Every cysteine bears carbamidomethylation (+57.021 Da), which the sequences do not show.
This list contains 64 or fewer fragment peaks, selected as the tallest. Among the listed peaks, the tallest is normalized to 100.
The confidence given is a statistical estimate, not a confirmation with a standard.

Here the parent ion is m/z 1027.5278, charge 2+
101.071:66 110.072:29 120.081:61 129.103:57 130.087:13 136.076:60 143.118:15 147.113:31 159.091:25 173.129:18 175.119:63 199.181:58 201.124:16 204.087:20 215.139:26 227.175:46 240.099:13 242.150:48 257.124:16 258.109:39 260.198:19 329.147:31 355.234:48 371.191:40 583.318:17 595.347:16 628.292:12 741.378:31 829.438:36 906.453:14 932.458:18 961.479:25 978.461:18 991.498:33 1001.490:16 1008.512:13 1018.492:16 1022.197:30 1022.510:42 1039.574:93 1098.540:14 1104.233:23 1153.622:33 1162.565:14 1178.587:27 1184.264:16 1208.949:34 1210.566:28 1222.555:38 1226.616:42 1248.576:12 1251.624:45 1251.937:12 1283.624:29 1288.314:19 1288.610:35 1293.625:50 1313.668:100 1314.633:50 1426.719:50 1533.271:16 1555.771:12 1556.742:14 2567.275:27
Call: LEQQELCNPLSFTAYIK
Match probability: 0.90
Chemical formula: C92H144N22O29S
Error: +10.7 ppm
From protein: Nucleolar protein 11 (NOL11, Q5ZL79)
Protein's organism: Gallus gallus
Order not shown by the fragments: L1-E2, P9-L10, S11-F12, T13-Y15
Interpreted peaks:
101.071 66 Q immonium
110.072 29 ?
120.081 61 F immonium
129.103 57 y1-H2O
130.087 13 y1-NH3
136.076 60 Y immonium
143.118 15 ?
147.113 31 y1
159.091 25 ?
173.129 18 ?
175.119 63 ?
199.181 58 ?
201.124 16 ?
204.087 20 ?
215.139 26 a2
227.175 46 ?
240.099 13 ?
242.150 48 ?
257.124 16 ?
258.109 39 ?
260.198 19 y2
329.147 31 ?
355.234 48 ?
371.191 40 b3
583.318 17 ?
595.347 16 y5
628.292 12 b5
741.378 31 b6
829.438 36 y7
906.453 14 y15 2+
932.458 18 ?
961.479 25 ?
978.461 18 ?
991.498 33 ?
1001.490 16 ?
1008.512 13 ?
1018.492 16 prec-H2O 2+
1022.197 30 ?
1022.510 42 ?
1039.574 93 y9
1098.540 14 ?
1104.233 23 ?
1153.622 33 y10
1162.565 14 ?
1178.587 27 ?
1184.264 16 ?
1208.949 34 ?
1210.566 28 ?
1222.555 38 ?
1226.616 42 ?
1248.576 12 ?
1251.624 45 ?
1251.937 12 ?
1283.624 29 ?
1288.314 19 ?
1288.610 35 ?
1293.625 50 ?
1313.668 100 y11
1314.633 50 ?
1426.719 50 y12
1533.271 16 ?
1555.771 12 y13
1556.742 14 ?
2567.275 27 ?

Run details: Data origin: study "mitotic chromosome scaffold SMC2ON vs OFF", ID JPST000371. Origin (species): Gallus gallus. Recorded for this sample: material: mitotic chromosome scaffold; silac mix: SMC2 on versus SMC2 off. Digestion of the proteins employed trypsin. Acquisition was done on LTQ Orbitrap Velos.